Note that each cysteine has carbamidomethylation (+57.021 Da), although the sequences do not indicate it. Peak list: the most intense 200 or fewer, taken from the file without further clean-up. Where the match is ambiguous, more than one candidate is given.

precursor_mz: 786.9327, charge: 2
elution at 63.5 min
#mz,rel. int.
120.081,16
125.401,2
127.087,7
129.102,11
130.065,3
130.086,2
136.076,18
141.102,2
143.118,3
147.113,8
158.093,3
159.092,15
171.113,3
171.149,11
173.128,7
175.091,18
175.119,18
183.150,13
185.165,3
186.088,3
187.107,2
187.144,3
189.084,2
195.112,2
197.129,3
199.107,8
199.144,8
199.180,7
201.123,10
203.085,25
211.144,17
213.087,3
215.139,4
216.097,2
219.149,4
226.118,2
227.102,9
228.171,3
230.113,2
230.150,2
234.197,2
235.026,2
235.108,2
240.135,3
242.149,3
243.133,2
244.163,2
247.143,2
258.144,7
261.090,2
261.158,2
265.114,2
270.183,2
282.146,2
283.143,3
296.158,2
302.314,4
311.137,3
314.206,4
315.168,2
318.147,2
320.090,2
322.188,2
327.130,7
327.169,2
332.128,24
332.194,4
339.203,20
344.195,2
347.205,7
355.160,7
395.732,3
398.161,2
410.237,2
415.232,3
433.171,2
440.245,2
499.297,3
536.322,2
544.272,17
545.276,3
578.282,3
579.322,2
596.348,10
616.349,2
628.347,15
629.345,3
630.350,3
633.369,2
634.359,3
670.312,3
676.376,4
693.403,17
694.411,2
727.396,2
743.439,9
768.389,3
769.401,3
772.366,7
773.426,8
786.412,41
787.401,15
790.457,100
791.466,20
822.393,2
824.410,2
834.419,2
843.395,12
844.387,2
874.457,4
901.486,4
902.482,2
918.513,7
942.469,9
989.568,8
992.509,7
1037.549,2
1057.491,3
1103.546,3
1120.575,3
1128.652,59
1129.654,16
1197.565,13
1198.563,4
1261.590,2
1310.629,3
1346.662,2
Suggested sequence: AMEIPLQPPPPVQR [high, 99%]
Mods: none
Monoisotopic mass: 1571.8494 Da
Intensity explained: 41%
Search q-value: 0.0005
Protein match: Golgi reassembly-stacking protein 1 (Gorasp1, Q91X51)
Residues: 291-304
Taxon: Mus musculus
Observed mass: 1571.851 Da
Residues whose order the peaks leave open: A1-M2, P5-L6, P11-Q13
Fragment matches:
* 175.119 = y1
* 499.297 = y4
* 596.348 = y5
* 693.403 = y6
* 790.457 = y7
* 395.732 = y7^2+
* 918.513 = y8
* 1128.652 = y10
* 203.085 = b2
* 332.128 = b3
* 158.093 = y1-NH3
* 579.322 = y5-NH3
* 676.376 = y6-NH3
* 773.426 = y7-NH3
* 901.486 = y8-NH3
* 175.091 = a2
* 339.203 = internal PLQ
* 616.349 = internal PPPPVQ
* 694.411 = y6 iso1
* 791.466 = y7 iso1
* 902.482 = y8-NH3 iso1
* 1129.654 = y10 iso1

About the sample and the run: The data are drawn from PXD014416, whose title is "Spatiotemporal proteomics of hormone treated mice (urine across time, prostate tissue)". Sample species: Mus musculus. Sample details: material: prostate; treatment: untreated; time: 8 weeks. Protein cleavage by trypsin. The spectra come from Q Exactive, and fragmentation was by HCD.